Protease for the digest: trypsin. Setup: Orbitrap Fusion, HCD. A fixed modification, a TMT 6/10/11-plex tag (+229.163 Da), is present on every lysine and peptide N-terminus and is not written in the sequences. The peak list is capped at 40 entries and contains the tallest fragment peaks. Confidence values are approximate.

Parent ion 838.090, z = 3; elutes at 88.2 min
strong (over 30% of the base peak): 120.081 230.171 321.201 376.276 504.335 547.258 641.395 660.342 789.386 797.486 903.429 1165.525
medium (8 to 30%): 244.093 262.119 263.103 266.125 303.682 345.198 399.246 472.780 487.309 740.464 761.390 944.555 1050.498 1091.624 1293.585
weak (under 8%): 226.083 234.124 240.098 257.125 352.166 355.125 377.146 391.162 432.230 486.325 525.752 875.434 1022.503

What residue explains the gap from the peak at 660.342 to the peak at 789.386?
The match is glutamate (E): gap 129.044, residue mass 129.043.

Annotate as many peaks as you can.
- y1, 376.276
- y2, 504.335
- y3, 641.395
- y3++, 321.201
- y4, 740.464
- y5, 797.486
- y5++, 399.246
- y6, 944.555
- y6++, 472.780
- y7, 1091.624
- b1, 345.198
- b2, 432.230
- b3, 547.258
- b4, 660.342
- b5, 789.386
- b6, 903.429
- b7, 1050.498
- b8, 1165.525
- b9, 1293.585
- y2-H2O, 486.325
- y2-NH3, 487.309
- a5, 761.390
- a6, 875.434
- a7, 1022.503
- internal-EN-H2O, 226.083
- internal-NF-CO, 234.124
- internal-EN, 244.093
- internal-QQ, 257.125
- internal-NF, 262.119
- internal-FD, 263.103
- internal-HQ, 266.125
- internal-FFG, 352.166
- internal-NFD, 377.146
- internal-ENF, 391.162
- F immonium, 120.081
- cleaved tag, 230.171

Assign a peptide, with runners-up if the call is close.
DSDLENFDQQFFGVHQK [high]

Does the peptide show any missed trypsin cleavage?
No site was missed.

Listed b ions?
b1, b2, b3, b4, b5, b6, b7, b8 and b9.